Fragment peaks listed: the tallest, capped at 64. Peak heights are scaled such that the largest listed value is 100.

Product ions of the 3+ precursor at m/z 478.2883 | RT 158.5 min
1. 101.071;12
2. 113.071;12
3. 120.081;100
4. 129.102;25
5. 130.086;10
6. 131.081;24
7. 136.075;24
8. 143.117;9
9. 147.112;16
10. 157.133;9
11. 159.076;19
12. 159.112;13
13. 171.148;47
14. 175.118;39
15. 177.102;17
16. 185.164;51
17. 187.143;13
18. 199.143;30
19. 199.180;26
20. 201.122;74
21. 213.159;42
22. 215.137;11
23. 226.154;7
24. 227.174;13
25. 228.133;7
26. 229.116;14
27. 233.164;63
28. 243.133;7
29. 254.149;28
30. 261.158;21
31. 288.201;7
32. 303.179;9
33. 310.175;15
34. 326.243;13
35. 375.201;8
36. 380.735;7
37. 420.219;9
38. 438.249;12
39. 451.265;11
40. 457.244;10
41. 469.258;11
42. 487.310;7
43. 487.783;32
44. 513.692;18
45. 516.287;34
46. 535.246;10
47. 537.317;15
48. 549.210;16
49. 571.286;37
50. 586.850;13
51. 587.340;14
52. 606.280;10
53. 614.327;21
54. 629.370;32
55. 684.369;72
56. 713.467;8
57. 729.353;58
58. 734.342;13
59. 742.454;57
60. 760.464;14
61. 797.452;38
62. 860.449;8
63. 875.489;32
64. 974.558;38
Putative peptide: FIVVVDSTK[Carbamidomethyl]LVR
Certainty: 0.70
Measured neutral mass: 1431.843 Da
Interpreted peaks:
120.08 imm F
175.12 y1
233.16 a2
261.16 b2
380.74 y6^2
438.25 y7^2
487.78 y8^2
537.32 y9^2
586.85 y10^2
742.45 y6-H2O
760.46 y6
875.49 y7
974.56 y8

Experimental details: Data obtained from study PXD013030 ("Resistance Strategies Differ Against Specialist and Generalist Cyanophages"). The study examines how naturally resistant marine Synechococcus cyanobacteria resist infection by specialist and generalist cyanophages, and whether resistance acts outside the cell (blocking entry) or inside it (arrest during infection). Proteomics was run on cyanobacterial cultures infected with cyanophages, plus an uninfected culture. Sample details: organism: Synechococcus; treatment: cyanophage infection. Proteins were digested with trypsin. The measurements used Q Exactive as the mass spectrometer and HCD for fragmentation.